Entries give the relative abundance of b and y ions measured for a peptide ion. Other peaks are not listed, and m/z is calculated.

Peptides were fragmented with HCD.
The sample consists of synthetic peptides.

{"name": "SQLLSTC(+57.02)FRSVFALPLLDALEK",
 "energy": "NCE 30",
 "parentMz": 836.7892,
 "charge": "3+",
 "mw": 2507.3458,
 "mz": [147.113, 216.098, 329.182, 442.266, 449.766, 460.277, 506.308, 575.304, 688.388, 801.472, 898.524, 990.535, 1011.608, 1034.051, 1082.646, 1090.593, 1147.135, 1229.714],
 "intensity": [10, 100, 54, 4, 16, 13, 3, 13, 14, 4, 73, 13, 6, 51, 10, 33, 30, 10],
 "ann": ["y1", "b2", "b3", "b4", "y8 2+", "y4", "y9 2+", "y5", "y6", "y7", "y8", "y17 2+", "y9", "y18 2+", "y10", "y19 2+", "y20 2+", "y11"]}

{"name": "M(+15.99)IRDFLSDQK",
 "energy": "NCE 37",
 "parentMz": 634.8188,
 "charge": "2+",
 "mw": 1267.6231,
 "mz": [147.113, 261.127, 275.171, 340.165, 390.198, 396.707, 417.228, 440.223, 477.230, 497.737, 504.759, 532.255, 561.301, 590.314, 679.323, 737.383, 792.407, 852.410, 879.439, 994.466, 1008.511, 1122.525],
 "intensity": [86, 5, 65, 6, 16, 3, 8, 5, 23, 2, 2, 23, 10, 5, 57, 7, 39, 7, 20, 100, 3, 8],
 "ann": ["y1", "b2", "y2", "b5 2+", "y3", "b6 2+", "b3", "b7 2+", "y4", "b8 2+", "y8 2+", "b4", "y9 2+", "y5", "b5", "y6", "b6", "y7", "b7", "b8", "y8", "b9"]}

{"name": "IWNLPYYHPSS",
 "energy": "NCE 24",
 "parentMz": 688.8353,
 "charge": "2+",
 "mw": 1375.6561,
 "mz": [290.135, 300.171, 414.214, 425.690, 427.194, 527.298, 590.257, 624.350, 632.293, 753.320, 850.373, 950.477, 963.457, 1077.500, 1087.536, 1263.579],
 "intensity": [5, 36, 59, 1, 5, 15, 3, 1, 6, 3, 100, 1, 17, 50, 2, 4],
 "ann": ["y3", "b2", "b3", "y7 2+", "y4", "b4", "y5", "b5", "y10 2+", "y6", "y7", "b7", "y8", "y9", "b8", "y10"]}

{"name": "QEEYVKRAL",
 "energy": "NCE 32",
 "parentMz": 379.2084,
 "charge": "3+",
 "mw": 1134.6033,
 "mz": [132.102, 203.139, 244.171, 258.108, 293.705, 359.240, 375.237, 387.151, 439.758, 467.243, 487.335, 502.762, 504.280, 586.404, 749.467, 878.509],
 "intensity": [4, 2, 4, 1, 13, 28, 20, 1, 5, 2, 100, 6, 3, 47, 14, 3],
 "ann": ["y1", "y2", "y4 2+", "b2", "y5 2+", "y3", "y6 2+", "b3", "y7 2+", "b7 2+", "y4", "b8 2+", "y8 2+", "y5", "y6", "y7"]}